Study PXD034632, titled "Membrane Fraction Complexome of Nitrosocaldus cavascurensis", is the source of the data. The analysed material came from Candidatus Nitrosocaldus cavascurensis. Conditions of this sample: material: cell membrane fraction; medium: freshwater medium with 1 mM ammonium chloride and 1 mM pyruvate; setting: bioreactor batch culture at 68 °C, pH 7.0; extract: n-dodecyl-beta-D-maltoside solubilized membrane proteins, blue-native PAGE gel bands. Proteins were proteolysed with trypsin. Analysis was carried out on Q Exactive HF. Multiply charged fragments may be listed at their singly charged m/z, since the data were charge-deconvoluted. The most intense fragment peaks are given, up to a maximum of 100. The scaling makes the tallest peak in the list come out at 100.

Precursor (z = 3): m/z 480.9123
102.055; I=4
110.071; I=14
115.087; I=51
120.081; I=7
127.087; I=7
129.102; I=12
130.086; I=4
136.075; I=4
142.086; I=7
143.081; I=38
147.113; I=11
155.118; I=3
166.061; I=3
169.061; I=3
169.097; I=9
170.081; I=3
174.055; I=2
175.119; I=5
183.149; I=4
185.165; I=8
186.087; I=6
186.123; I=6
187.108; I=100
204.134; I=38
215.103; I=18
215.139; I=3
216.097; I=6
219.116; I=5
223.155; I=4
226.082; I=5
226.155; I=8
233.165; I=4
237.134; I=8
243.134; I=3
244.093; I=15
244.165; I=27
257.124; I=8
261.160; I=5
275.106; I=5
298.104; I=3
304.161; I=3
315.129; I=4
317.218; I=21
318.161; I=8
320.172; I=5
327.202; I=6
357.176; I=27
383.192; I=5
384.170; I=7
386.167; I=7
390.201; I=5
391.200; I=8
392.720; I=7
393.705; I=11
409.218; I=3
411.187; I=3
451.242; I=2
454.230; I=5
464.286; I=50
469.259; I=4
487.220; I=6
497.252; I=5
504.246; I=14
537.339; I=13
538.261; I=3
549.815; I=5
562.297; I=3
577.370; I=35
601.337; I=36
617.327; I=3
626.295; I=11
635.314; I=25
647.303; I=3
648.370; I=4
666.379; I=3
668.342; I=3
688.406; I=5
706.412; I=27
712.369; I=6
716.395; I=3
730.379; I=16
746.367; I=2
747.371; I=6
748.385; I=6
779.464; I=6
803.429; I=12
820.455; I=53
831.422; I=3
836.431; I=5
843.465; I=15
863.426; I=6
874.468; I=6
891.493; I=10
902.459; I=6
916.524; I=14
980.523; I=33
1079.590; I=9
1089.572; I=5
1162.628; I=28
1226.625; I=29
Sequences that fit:
* DVM[Oxidation]VHIEPIM[Oxidation]PK - confident, 99%
Theoretical neutral mass: 1439.7153 Da; Mass error: -0.1 ppm; Intensity explained: 40%; Backbone bonds with an ion: 9 of 11; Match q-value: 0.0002; Protein's organism: Candidatus Nitrosocaldus
Identified fragments: Imm-E = 102.055 | Imm-H = 110.071 | y(1)-H2O = 129.102 | y(1)-NH3 = 130.086 | y(1) = 147.113 | a(2) = 187.108 | b(2) = 215.103 | y(2)-H2O = 226.155 | y(2) = 244.165 | y(3)-CH4SO = 327.202 | y(6)-NH3++ = 357.176 | int. M[Oxidation]VH = 384.170 | y(3) = 391.200 | int. EPIM[Oxidation] = 487.220 | int. M[Oxidation]VHI = 497.252 | y(5)-CH4SO = 537.339 | y(5) = 601.337 | y(6)-CH4SO = 666.379 | y(6)-H2O = 712.369 | y(6) = 730.379 | y(7)-CH4SO = 779.464 | y(7) = 843.465 | y(8)-CH4SO = 916.524 | y(8) = 980.523 | y(9) = 1079.590 | y(10)-CH4SO = 1162.628 | y(10) = 1226.625